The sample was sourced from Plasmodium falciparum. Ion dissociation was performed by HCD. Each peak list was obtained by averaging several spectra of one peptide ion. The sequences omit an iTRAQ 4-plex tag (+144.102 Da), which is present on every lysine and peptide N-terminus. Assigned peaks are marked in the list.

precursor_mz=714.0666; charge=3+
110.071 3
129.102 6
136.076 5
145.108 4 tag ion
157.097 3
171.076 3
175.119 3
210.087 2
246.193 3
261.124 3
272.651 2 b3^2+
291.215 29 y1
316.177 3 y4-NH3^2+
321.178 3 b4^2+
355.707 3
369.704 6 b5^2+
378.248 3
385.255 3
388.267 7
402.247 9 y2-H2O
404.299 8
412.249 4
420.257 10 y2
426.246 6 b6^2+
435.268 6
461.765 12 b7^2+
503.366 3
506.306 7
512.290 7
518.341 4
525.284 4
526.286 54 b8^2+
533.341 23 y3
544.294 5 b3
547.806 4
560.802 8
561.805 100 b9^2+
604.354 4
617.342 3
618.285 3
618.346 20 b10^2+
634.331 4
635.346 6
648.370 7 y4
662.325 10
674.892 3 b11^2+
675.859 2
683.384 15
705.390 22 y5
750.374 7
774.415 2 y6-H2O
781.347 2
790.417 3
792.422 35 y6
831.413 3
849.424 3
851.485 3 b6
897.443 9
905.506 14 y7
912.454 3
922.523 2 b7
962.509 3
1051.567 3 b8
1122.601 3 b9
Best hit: ERNPPLAEALLSGDLEK, probability 0.99
Mods: only the fixed ones | Chemical formula: C88[13C]6H158N24[15N]2O30 | Matched intensity: 68%